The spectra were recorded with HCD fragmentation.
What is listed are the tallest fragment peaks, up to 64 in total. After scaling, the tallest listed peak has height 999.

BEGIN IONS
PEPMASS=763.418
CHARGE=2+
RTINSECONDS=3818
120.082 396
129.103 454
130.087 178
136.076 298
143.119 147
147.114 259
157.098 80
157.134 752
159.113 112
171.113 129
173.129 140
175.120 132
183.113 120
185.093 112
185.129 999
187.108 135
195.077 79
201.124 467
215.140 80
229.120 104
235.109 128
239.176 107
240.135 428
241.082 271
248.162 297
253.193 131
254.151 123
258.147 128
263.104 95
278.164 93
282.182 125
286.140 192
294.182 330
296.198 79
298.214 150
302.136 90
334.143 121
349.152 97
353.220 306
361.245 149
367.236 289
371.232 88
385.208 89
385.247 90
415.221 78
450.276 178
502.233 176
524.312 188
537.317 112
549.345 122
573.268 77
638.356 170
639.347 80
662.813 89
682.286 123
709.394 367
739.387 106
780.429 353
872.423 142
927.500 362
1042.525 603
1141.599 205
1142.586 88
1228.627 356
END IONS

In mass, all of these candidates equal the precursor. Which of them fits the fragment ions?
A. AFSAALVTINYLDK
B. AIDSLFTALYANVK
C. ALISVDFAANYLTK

C, which is ALISVDFAANYLTK.

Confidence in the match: 0.99
Peak annotations:
120.082: F immonium
129.103: y1-H2O
130.087: y1-NH3
136.076: Y immonium
147.114: y1
157.134: a2
159.113: internal SV-CO
173.129: internal IS-CO
183.113: internal IS-H2O
185.129: b2
187.108: internal SV
201.124: internal IS
215.140: internal LT
235.109: internal DF-CO
248.162: y2
263.104: internal DF
298.214: b3
302.136: internal SVD
334.143: internal DFA
349.152: internal ANY
361.245: y3
367.236: b4-H2O
385.247: b4
415.221: internal ISVD
524.312: y4
638.356: y5
709.394: y6
780.429: y7
927.500: y8
1042.525: y9
1141.599: y10
1228.627: y11